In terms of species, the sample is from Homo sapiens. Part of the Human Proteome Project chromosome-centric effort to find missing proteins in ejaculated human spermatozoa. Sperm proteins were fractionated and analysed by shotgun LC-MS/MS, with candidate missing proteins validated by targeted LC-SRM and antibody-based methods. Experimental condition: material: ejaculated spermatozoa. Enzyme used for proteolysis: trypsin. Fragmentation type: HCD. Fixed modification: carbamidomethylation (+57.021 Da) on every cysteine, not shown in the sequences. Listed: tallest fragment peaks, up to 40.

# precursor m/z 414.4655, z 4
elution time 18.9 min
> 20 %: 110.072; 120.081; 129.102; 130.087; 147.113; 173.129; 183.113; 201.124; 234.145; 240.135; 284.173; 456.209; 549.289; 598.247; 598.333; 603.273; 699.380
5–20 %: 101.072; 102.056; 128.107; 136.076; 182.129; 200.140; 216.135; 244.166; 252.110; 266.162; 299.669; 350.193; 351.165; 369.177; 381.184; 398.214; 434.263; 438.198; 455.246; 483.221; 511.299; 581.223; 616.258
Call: EKENDLQVTSLNHK
Probability: 0.99
Backbone bonds with an ion: 7 of 13; Species: Homo sapiens; Observed mass: 1653.833 Da
Annotation:
129.102: y1-H2O
183.113: internal-VT-H2O
598.333: y5
598.247: b5-H2O
110.072: imm H
699.380: y6
240.135: b2-H2O
147.113: y1
201.124: internal-VT
130.087: y1-NH3
173.129: internal-VT-CO
284.173: y2
616.258: b5
398.214: y3
511.299: y4
101.072: imm Q
266.162: y2-H2O
483.221: b4-H2O
102.056: a1
252.110: internal-NH
369.177: b3-H2O
455.246: y8-NH3++
381.184: y3-NH3
350.193: y6++
299.669: y5++